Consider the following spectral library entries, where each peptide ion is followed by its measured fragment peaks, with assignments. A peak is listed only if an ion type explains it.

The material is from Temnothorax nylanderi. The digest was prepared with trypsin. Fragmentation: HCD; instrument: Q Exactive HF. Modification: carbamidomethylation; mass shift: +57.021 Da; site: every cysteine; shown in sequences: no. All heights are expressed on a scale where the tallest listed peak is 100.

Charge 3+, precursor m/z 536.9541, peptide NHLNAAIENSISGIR
175.119 : 27 y1 | 252.110 : 38 b2 | 365.193 : 22 b3 | 432.258 : 85 y4 | 545.339 : 32 y5 |
550.273 : 64 b5 | 593.315 : 18 a6 | 604.290 : 15 b6-NH3 | 621.309 : 100 b6 | 632.374 : 28 y6 |
729.398 : 22 y7-NH3 | 734.401 : 18 b7 | 746.416 : 50 y7 | 858.421 : 22 y8-NH3 | 875.461 : 38 y8
ID confidence: 0.99

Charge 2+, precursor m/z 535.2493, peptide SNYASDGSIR
136.076 : 57 immonium Y | 175.120 : 16 y1 | 185.057 : 17 b2-NH3 | 202.082 : 100 b2 | 348.119 : 11 b3-NH3 |
358.212 : 11 y3-NH3 | 365.146 : 19 b3 | 432.258 : 40 y4 | 547.281 : 19 y5 | 634.315 : 95 y6 |
705.353 : 65 y7 | 868.419 : 54 y8
ID confidence: 0.99